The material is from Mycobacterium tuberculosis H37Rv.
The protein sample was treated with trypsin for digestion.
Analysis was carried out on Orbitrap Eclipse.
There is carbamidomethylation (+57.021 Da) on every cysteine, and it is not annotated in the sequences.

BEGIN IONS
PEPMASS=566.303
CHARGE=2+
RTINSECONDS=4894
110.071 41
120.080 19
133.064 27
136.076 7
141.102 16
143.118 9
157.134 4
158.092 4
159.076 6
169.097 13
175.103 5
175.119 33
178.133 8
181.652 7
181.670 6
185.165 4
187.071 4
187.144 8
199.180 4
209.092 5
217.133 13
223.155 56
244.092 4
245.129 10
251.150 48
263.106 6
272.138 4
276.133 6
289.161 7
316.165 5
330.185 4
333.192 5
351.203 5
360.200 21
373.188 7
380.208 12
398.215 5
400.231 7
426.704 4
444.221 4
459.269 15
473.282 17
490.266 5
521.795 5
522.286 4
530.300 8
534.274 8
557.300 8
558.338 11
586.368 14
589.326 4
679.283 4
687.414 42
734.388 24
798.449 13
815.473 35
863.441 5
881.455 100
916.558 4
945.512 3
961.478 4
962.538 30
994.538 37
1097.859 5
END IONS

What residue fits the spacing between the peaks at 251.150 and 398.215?
The interval measures 147.065 and matches phenylalanine (F), residue mass 147.068.

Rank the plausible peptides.
HLFTVLMDR
Reliability: highly likely

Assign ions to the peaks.
110.071: imm H | 120.080: imm F | 158.092: y(1)-NH3 | 175.119: y(1) | 223.155: a(2) | 251.150: b(2) | 272.138: y(2)-H2O | 380.208: b(3)-H2O | 398.215: b(3) | 534.274: y(4) | 557.300: parent-H2O++ | 734.388: y(6) | 863.441: y(7)-H2O | 881.455: y(7) | 994.538: y(8)
Another precursor seems to contribute: APFQTLLANR, charge 2, m/z 565.82; its peaks: 169.097: b(2) | 289.161: y(2) | 316.165: b(3) | 360.200: y(3) | 444.221: b(4) | 473.282: y(4) | 586.368: y(5) | 687.414: y(6) | 815.473: y(7) | 962.538: y(8)